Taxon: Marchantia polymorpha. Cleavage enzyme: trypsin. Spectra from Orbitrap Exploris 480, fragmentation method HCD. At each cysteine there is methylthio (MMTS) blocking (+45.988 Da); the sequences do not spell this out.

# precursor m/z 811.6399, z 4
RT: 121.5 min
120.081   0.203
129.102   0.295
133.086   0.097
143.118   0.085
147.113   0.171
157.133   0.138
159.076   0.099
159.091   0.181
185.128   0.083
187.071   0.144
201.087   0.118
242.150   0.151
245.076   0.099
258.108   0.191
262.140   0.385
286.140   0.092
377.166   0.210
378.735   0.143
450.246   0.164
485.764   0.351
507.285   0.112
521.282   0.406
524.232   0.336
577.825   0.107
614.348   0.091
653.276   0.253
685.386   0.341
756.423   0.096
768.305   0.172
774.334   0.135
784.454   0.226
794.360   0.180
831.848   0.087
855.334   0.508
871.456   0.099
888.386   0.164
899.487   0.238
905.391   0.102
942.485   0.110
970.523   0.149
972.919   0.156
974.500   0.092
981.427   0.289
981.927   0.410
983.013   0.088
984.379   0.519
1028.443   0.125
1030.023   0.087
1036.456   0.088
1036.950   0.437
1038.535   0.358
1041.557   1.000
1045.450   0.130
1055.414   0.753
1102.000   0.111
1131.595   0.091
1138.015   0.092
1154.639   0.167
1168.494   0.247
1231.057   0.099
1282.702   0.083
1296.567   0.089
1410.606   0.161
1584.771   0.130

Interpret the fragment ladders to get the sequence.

The precursor's neutral mass is 3242.530 Da, given m/z 811.6399 and charge 4+.

y series, reading in from the C-terminus, initial value water plus a proton (19.018):
y1 147.113: +128.095 = K
y2 262.140: +115.027 = D
y3 377.166: +115.026 = D
y4 524.232: +147.066 = F
y5 653.276: +129.044 = E
y6 768.305: +115.029 = D
y7 855.334: +87.029 = S
y8 984.379: +129.045 = E
y9 1055.414: +71.035 = A
y10 1168.494: +113.080 = L/I
y11 1296.567: +128.073 = Q
y12 1410.606: +114.039 = N
Mass difference, last y ion to MH+: 1832.93 = a gap (residues unknown)

From the N-terminus, the b series, with one proton (1.007) as its origin:
b? 614.348: +613.341 = a gap (residues unknown)
b? 685.386: +71.038 = A
b? 784.454: +99.068 = V
b? 899.487: +115.033 = D
b? 970.523: +71.036 = A
b? 1041.557: +71.034 = A
b? 1154.639: +113.082 = L/I
b? 1282.702: +128.063 = Q

Between the cleavages of b 1282.702 and y 1410.606, by the precursor mass: 551.24 = a gap (residues unknown)

These steps get as far as <gap 613.341>AVDAALQ<gap 551.24>NQLAESDEFDDK, leaving the gaps open. Leu and Ile weigh the same, so both are written L.

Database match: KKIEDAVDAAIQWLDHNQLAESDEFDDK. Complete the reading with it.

- KKIED: calculated 613.344, observed 613.341
- WLDH: calculated 551.249, observed 551.24
Its calculated mass is 3242.537 Da, and the precursor gives 3242.530.

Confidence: near certain, 99%
Identified fragments: 120.081: imm. F, 129.102: b2^2, 147.113: y1, 157.133: int(AI-CO), 159.076: int(DA-CO), 159.091: imm. W, 185.128: int(AI), 187.071: int(DA), 201.087: int(AE), 242.150: int(IQ), 245.076: int(ED), 258.108: int(DAA), 262.140: y2, 286.140: int(DAV), 377.166: y3, 450.246: b8^2, 485.764: b9^2, 521.282: b10^2, 524.232: y4, 577.825: b11^2, 614.348: b5, 653.276: y5, 685.386: b6, 768.305: y6, 774.334: y13^2, 784.454: b7, 831.848: y14^2, 855.334: y7, 888.386: y15^2, 899.487: b8, 970.523: b9, 972.919: y16-NH3^2, 974.500: b17^2, 981.427: y16^2, 981.927: y16^2 isotope, 984.379: y8, 1030.023: b18-NH3^2, 1036.456: y17-H2O^2, 1036.950: y17-NH3^2, 1038.535: b18^2, 1041.557: b10, 1045.450: y17^2, 1055.414: y9, 1102.000: y18^2, 1154.639: b11, 1168.494: y10, 1282.702: b12, 1296.567: y11, 1410.606: y12